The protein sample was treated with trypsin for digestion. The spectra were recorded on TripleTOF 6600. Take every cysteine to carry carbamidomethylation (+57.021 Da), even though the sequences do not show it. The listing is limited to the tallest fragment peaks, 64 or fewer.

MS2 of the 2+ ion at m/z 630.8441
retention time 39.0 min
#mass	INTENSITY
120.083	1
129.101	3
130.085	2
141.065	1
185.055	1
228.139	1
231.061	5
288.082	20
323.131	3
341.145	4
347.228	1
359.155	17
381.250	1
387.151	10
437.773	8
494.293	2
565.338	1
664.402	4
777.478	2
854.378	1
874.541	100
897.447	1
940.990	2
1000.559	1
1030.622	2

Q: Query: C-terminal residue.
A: Lysine [K].

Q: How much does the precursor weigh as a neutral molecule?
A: 1259.674 Da [(m/z − 1.00728) × 2].

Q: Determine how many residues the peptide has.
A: Length: 12 residues.

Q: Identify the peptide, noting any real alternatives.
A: DDGVPLVAFSLK
Confidence: confident

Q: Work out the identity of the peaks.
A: 347.228: y3, 494.293: y4, 565.338: y5, 664.402: y6, 777.478: y7, 874.541: y8, 437.773: y8++, 1030.622: y10, 231.061: b2, 288.082: b3, 387.151: b4, 129.101: y1-H2O, 130.085: y1-NH3, 359.155: a4, 381.250: internal PLVA, 120.083: Imm-F

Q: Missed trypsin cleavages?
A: Zero missed sites.

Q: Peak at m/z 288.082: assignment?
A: m/z 288.082 is due to b3, that is, the first 3 residues (DDG), charge 1+.

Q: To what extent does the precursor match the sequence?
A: m/z (calc) = 630.8454; error = -2.0 ppm.

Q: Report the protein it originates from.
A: Glutamate decarboxylase (CEY00_Acc05343, A0A2R6RJ67), residues 370 to 381.